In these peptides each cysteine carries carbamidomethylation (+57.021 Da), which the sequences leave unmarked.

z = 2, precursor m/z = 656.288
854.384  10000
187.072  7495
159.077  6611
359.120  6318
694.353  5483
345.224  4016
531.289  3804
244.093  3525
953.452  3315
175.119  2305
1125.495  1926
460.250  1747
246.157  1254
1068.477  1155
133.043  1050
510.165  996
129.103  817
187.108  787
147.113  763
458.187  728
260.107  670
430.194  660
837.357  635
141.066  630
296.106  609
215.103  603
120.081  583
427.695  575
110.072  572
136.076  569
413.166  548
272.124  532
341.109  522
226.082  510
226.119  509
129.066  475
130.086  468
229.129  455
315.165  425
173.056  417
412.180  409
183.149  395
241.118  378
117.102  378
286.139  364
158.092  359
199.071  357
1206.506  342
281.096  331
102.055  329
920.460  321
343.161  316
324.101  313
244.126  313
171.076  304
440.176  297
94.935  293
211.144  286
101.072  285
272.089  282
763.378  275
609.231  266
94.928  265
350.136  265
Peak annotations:
* 101.072 = int(AG-CO)
* 129.066 = int(AG)
* 133.043 = imm C(cam)
* 136.076 = imm Y
* 158.092 = y1-NH3
* 159.077 = a2
* 173.056 = int(GD)
* 175.119 = y1
* 187.072 = b2
* 187.108 = int(DV-CO)
* 215.103 = int(DV)
* 226.082 = b3-H2O
* 229.129 = y2-NH3
* 244.093 = b3
* 246.157 = y2
* 260.107 = int(VC)
* 272.124 = int(GDV)
* 286.139 = int(ADV)
* 296.106 = int(CY-CO)
* 324.101 = int(CY)
* 341.109 = b4-H2O
* 343.161 = int(AGDV)
* 345.224 = y3
* 350.136 = int(YAD)
* 359.120 = b4
* 427.695 = y7++
* 430.194 = a5
* 440.176 = b5-H2O
* 458.187 = b5
* 460.250 = y4
* 510.165 = int(CYAD)
* 531.289 = y5
* 694.353 = y6
* 837.357 = y7-NH3
* 854.384 = y7
* 953.452 = y8
* 1068.477 = y9
* 1125.495 = y10
Peptide matches:
1. DAGDVCYADVAR | very strong
Modifications: only the fixed ones | Chemical formula: C53H82N16O21S | Calculated mass: 1310.5561 Da | Intensity explained: 87% | Protein match: Probable splicing factor, arginine/serine-rich 3 (rsp-3, Q9NEW6) | Protein's organism: Caenorhabditis elegans | Order not shown by the fragments: D1-A2

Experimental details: Organisms in this study: Caenorhabditis elegans and Homo sapiens. The sample was digested using trypsin. Spectra from Q Exactive HF, fragmentation method HCD.